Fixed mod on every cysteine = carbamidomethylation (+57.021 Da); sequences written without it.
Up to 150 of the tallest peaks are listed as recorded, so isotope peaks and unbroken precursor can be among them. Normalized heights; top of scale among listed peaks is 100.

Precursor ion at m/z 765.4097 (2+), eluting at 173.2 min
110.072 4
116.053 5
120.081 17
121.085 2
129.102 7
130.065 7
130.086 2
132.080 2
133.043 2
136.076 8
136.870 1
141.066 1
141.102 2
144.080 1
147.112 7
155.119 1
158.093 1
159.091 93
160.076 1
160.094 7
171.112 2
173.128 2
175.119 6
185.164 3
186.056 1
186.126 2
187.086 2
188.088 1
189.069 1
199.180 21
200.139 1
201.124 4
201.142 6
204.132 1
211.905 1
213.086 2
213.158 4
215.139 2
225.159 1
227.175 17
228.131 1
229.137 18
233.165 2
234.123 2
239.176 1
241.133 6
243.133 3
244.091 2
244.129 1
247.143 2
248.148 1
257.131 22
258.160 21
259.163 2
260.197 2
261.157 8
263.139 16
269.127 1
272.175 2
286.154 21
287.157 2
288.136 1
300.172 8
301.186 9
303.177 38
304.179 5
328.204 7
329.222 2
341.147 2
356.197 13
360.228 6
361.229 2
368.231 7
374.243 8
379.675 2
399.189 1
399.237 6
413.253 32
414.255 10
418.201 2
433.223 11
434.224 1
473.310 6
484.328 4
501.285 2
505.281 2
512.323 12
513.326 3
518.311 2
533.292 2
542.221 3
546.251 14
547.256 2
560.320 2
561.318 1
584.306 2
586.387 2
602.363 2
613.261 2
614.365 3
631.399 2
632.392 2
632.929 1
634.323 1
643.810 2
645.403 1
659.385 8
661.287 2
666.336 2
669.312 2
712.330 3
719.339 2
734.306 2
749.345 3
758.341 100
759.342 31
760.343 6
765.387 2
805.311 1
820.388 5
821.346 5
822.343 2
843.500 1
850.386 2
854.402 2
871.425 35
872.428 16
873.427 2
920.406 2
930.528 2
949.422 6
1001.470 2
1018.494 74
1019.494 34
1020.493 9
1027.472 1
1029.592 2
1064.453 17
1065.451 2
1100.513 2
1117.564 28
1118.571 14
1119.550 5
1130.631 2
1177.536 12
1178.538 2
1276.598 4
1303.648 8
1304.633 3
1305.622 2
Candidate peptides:
#1 LLWVFLPDQDQR | 0.99
PTMs: none | Formula: C72H108N18O19 | Share of listed intensity explained: 66% | Backbone bonds with an ion: 9 of 11 | Protein match: General transcription factor IIH subunit 3 (GTF2H3, Q13889) | Location: 227-238 | Species: Homo sapiens | Observed mass: 1528.805 Da
Peak annotations:
mz,ion
120.081,imm F
121.085,imm F isotope
158.093,y1-NH3+
159.091,imm W
160.094,imm W isotope
175.119,y1+
199.180,a2+
213.086,PD internal
227.175,b2+
233.165,FL-CO internal
244.091,DQ internal
247.143,VF internal
261.157,FL internal
272.175,LW-CO internal
286.154,y2-NH3+
287.157,y2-NH3+ isotope
300.172,LW internal
303.177,y2+
304.179,y2+ isotope
341.147,PDQ internal
360.228,VFL internal
361.229,VFL internal isotope
379.675,y6++
399.237,LWV internal
413.253,b3+
414.255,b3+ isotope
418.201,y3+
433.223,WVF internal
434.224,WVF internal isotope
484.328,a4+
512.323,b4+
513.326,b4+ isotope
631.399,a5+
643.810,y10-NH3++
659.385,b5+
661.287,y5+
758.341,y6+
759.342,y6+ isotope
760.343,y6+ 2nd isotope
854.402,y7-NH3+
871.425,y7+
872.428,y7+ isotope
873.427,y7+ 2nd isotope
1001.470,y8-NH3+
1018.494,y8+
1019.494,y8+ isotope
1020.493,y8+ 2nd isotope
1117.564,y9+
1118.571,y9+ isotope
1303.648,y10+

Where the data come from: The biological source of the sample is Homo sapiens. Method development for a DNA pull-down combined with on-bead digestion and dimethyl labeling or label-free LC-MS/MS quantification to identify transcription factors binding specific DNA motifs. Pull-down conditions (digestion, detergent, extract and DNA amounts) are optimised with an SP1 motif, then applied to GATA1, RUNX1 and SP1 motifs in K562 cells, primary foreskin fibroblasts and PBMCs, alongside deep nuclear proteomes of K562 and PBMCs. Sample conditions: strain: K562; treatment: none (nuclear proteome); extract: nuclear extract, FASP digest; method: label-free, SAX fractionation; fraction: SAX pH 3. Fragment ions were generated by HCD.